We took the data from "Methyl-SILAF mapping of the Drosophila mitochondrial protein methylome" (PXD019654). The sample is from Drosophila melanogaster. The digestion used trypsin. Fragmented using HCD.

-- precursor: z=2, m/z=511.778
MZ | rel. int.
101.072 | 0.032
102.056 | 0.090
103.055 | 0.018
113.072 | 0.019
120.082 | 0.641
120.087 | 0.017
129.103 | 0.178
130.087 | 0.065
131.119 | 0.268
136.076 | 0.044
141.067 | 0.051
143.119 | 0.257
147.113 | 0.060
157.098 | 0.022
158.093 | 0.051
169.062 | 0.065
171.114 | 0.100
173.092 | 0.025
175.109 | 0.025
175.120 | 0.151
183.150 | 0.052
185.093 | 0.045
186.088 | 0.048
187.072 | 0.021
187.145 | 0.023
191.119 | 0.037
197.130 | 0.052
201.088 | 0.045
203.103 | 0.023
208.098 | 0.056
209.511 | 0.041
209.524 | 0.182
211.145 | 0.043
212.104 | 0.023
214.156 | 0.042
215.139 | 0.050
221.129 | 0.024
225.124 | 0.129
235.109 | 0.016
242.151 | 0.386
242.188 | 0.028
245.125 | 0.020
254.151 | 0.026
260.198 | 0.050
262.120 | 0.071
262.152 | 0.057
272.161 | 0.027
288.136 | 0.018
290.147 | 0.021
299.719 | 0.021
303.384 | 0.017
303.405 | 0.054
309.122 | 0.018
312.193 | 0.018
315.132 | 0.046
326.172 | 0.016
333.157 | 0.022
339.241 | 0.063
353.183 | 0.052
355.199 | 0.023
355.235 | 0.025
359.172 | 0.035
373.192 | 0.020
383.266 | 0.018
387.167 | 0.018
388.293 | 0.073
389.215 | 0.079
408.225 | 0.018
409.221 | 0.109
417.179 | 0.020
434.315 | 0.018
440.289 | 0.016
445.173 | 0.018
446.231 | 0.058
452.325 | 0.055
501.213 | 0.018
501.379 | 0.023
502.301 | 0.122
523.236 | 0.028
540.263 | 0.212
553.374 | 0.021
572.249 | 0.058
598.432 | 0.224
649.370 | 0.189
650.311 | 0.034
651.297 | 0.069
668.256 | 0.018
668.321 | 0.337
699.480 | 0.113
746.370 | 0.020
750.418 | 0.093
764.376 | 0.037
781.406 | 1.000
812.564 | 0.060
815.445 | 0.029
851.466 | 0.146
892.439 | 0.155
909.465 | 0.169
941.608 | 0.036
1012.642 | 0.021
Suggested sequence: IQLQMFSR
Certainty: very strong, 99%
Also possible: nothing close
Modifications: none
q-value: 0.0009
Cleavage: one end was not made by the enzyme
Ion assignments:
mz,ion
781.41,y6
120.08,imm(F)
242.15,b2
668.32,y5
540.26,y4
909.47,y7
892.44,y7-NH3
175.12,y1
225.12,b2-NH3
409.22,y3
262.12,y4-NH3 2+
651.30,y5-NH3
446.23,y7-H2O 2+
262.15,y2
158.09,y1-NH3
214.16,a2
764.38,y6-NH3
650.31,y5-H2O
101.07,imm(Q)
523.24,y4-NH3
355.24,b3
245.13,y2-NH3
373.19,int LQM
235.11,int FS